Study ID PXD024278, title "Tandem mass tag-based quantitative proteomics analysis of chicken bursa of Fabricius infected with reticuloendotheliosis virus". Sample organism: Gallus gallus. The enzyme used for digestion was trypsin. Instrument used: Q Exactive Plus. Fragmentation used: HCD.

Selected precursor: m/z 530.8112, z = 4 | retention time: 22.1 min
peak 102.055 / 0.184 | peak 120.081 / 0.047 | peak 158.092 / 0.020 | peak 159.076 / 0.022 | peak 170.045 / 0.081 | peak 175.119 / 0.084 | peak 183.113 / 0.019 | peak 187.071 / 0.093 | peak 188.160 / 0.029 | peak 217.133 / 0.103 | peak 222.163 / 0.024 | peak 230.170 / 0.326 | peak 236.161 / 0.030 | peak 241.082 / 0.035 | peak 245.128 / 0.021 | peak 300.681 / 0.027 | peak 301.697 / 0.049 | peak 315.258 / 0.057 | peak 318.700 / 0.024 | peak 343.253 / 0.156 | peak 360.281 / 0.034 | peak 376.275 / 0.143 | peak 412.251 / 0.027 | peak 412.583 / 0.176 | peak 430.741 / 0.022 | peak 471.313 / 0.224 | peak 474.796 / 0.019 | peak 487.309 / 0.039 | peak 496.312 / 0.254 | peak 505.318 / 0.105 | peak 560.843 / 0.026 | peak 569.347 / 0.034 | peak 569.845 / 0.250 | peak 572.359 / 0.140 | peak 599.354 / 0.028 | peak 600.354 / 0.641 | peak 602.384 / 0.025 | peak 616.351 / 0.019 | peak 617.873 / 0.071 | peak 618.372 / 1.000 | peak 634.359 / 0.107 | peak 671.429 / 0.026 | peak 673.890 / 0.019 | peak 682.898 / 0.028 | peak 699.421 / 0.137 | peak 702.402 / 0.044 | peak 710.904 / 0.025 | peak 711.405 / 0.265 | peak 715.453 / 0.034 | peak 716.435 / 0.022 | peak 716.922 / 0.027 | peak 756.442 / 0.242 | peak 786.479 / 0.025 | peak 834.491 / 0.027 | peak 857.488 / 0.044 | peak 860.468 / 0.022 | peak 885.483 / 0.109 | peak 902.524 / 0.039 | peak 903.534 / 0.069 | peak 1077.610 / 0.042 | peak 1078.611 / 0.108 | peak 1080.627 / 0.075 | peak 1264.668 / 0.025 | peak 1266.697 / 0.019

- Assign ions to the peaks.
  y1+ +K(tmt) = 376.28; y2+ +E = 505.32; y3+ +E = 634.36; y4++ +K(tmt) = 496.31; y5++ +F = 569.85; y6++ +P = 618.37; y6+++ = 412.58; y7++ +E = 682.90; y8++ +G = 711.41; b1+ +(tmt)-I = 343.25; b2+ +Q = 471.31; b3+ +E = 600.35; b4+ +V = 699.42; b5+ +G = 756.44; b6+ +E = 885.48; y2-H2O+ = 487.31; y3-H2O+ = 616.35; y5-H2O++ = 560.84; y7-H2O++ = 673.89; y8-H2O++ = 702.40; a1+ = 315.26; a3+ = 572.36; a4+ = 671.43; a6+ = 857.49; int. GE-CO = 159.08; int. GE = 187.07; int. PF-CO = 217.13; int. PF = 245.13; int. PFK(tmt) = 602.38; int. PFK(tmt)EE = 860.47; immonium E = 102.06; immonium F = 120.08; tag ion = 230.17

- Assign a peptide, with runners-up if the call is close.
  (tmt)-IQEVGEPFK(tmt)EEK(tmt) (99%)

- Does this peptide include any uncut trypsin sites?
  Total missed: 1 (after K9).

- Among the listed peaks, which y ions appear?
  y1, y2, y3, y4, y5, y6, y7 and y8.